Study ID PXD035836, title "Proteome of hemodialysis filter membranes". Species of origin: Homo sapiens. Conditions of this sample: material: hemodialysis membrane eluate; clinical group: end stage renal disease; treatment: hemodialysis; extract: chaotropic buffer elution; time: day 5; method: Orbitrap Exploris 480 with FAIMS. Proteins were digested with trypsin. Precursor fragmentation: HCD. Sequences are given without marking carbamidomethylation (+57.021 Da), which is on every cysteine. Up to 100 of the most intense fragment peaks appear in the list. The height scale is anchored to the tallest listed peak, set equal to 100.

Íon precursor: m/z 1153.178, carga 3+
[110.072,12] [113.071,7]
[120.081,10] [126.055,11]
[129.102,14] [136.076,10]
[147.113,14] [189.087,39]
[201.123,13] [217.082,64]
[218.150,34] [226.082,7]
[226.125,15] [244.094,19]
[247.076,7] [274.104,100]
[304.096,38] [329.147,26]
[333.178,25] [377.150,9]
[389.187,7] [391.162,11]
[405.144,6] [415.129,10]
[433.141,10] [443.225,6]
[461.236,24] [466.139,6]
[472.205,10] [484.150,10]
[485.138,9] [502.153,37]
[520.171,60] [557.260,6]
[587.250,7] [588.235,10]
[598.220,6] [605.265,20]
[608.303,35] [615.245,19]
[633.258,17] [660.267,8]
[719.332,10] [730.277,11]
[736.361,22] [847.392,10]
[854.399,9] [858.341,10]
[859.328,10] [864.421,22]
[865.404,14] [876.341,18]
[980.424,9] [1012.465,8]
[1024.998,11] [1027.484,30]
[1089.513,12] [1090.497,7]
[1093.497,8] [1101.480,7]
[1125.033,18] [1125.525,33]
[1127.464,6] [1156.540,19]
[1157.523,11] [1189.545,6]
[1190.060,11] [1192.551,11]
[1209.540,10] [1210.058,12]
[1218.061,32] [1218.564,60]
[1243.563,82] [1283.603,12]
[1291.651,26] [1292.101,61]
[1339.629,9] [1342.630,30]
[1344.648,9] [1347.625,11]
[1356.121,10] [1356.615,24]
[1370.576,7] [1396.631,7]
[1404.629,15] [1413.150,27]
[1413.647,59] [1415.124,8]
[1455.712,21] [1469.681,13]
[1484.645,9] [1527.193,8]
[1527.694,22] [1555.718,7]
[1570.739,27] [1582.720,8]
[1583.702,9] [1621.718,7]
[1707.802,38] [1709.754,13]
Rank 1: SEGMDINEFGEAENNIHDLVSEYQQFQDAK, almost certain, 99%
PTMs: none; Monoisotopic mass: 3456.5052 Da; Matched intensity: 73%; Backbone bonds with an ion: 26 of 29; Protein match: Tubulin beta-1 chain (TUBB1, Q9H4B7); Position in protein: 400-429; Protein's organism: Homo sapiens; Measured neutral mass: 3456.512 Da; Order not shown by the fragments: S1-E2, N14-I16
Assignments: 274.104: b3; 1243.563: y10; 217.082: b2; 520.171: b5; 1218.564: y21²⁺ M+1; 1413.647: y24²⁺ M+1; 189.087: a2; 1707.802: y14; 304.096: int(GMD); 608.303: y5; 218.150: y2; 1125.525: y19²⁺ M+1; 1218.061: y21²⁺; 1027.484: y8; 1342.630: y11; 1413.150: y24²⁺; 1570.739: y13; 333.178: y3; 461.236: y4; 1356.615: y23²⁺ M+1; 736.361: y6; 1527.694: y26²⁺ M+1; 864.421: y7; 1455.712: y12; 605.265: a6; 615.245: b6-H2O; 244.094: int(NE); 1156.540: y9; 1125.033: y19²⁺; 876.341: b8; 633.258: b6; 1404.629: y24-NH3²⁺; 129.102: y1-H2O; 147.113: y1; 1469.681: y25²⁺; 201.123: y2-NH3; 1089.513: y18²⁺; 110.072: imm(H); 391.162: int(NEF); 1024.998: y17²⁺; 730.277: b7-NH3; 1356.121: y23²⁺; 719.332: y6-NH3; 472.205: int(DINE); 847.392: y7-NH3; 1209.540: y21-NH3²⁺; 136.076: imm(Y); 120.081: imm(F); 433.141: int(EGMD); 854.399: y14²⁺; 377.150: a4; 1583.702: y27-H2O²⁺; 1527.193: y26²⁺; 226.082: int(NE-H2O); 247.076: int(MD); 443.225: y4-H2O; 1189.545: y20²⁺; 405.144: b4